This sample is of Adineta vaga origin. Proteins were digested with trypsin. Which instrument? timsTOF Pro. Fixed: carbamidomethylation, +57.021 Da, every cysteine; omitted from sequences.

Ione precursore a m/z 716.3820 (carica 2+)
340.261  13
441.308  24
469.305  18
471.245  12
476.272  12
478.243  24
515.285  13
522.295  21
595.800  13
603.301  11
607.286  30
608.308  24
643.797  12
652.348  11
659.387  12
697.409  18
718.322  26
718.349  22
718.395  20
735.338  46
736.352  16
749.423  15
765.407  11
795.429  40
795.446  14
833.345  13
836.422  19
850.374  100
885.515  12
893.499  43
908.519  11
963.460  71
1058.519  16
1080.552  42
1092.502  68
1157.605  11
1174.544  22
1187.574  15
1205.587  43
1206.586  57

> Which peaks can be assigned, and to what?
850.37 y7 | 963.46 y8 | 1092.50 y9 | 1206.59 y10 13C | 735.34 y6 | 1205.59 y10 | 607.29 y5 | 718.32 y6-NH3 | 478.24 y4 | 441.31 a4 | 697.41 b6 | 469.31 b4 | 1187.57 y10-H2O | 340.26 b3 | 833.35 y7-NH3 | 471.25 internal-IELD | 603.30 y10^2

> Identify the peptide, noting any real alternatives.
LLIELDQETMAR
Confidence: confident, 99%

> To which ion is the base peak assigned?
m/z: 850.374 | Ion: y7 | Description: the last 7 residues (DQETMAR), charge 1+

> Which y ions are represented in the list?
y4, y5, y6, y7, y8, y9 and y10.

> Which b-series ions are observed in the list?
b3, b4 and b6.

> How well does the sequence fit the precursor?
The calculated m/z is 716.3792, so the error is +3.9 ppm.